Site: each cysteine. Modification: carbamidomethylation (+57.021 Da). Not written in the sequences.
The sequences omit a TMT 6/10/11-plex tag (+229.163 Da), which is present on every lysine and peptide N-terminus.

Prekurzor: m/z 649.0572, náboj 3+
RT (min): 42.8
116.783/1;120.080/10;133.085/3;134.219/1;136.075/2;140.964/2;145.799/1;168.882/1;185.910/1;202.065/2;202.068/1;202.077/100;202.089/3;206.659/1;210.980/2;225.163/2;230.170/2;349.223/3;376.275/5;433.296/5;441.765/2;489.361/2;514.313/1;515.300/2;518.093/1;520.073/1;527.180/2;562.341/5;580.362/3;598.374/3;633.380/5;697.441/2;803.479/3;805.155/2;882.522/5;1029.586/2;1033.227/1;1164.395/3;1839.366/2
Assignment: APVTVANFIGLAEGK
How sure: confident, 99%
Mods: only the fixed ones
Elemental formula: C84[13C]8H151N19[15N]2O24
Theoretical neutral mass: 1944.1450 Da
Matched intensity: 25%
Order not shown by the fragments: A1-T4, A6-N7, G10-L11
Annotated peaks: 120.08 immonium F; 230.17 whole tag; 376.28 y1; 433.30 y2; 562.34 y3; 580.36 b4-H2O; 598.37 b4; 633.38 y4; 697.44 b5; 803.48 y6; 882.52 b7; 1029.59 b8

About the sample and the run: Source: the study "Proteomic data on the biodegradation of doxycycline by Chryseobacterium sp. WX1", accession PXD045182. Biological source: Chryseobacterium sp. P567. Sample details: strain: WX1; material: cells; time: 24 h; medium: doxycycline degradation medium. Cleavage enzyme: trypsin. Fragment spectra were generated by HCD and measured on Orbitrap Exploris 480.